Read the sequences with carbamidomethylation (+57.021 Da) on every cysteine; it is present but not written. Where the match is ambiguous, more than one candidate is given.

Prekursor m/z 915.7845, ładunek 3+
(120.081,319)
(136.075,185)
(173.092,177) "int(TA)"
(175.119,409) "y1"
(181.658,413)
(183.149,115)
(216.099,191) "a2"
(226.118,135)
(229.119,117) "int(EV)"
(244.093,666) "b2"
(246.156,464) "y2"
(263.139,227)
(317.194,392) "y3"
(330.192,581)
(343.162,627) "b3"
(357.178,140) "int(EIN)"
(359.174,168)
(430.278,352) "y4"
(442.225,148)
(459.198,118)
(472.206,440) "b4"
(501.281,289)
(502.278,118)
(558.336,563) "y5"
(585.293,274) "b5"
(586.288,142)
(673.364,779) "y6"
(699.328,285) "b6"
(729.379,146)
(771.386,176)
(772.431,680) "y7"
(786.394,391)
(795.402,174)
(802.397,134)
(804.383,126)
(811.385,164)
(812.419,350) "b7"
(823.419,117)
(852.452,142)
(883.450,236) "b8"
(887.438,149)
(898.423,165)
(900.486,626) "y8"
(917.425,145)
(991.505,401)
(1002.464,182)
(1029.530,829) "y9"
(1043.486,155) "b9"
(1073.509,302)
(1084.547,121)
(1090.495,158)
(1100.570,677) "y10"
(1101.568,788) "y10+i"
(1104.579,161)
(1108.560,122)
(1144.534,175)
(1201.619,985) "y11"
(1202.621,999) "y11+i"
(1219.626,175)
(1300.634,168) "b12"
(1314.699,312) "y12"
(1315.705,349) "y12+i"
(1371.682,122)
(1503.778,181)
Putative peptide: NEVEINIACSLGMLTAEQVDQLAAR (prob. 90%)
Modifications: only the fixed ones | Chemical formula: C114H193N33O41S2 | Theoretical neutral mass: 2744.3473 Da | Matched intensity: 65% | Bonds covered: 21 of 24 | Source protein: Biotin synthase (bioB, P9WPQ7) | Observed mass: 2744.332 Da

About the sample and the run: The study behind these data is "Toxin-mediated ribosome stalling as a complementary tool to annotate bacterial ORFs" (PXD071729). The sample analysed here came from Mycobacterium tuberculosis H37Rv. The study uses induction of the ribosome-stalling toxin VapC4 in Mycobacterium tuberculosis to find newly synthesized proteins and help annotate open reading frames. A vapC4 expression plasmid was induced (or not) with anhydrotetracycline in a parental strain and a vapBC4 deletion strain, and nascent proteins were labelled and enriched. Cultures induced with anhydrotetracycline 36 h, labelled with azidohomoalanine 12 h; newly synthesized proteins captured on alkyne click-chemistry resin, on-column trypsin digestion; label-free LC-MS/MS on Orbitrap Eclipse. Enzyme: trypsin. Mass spectrometer: Orbitrap Eclipse.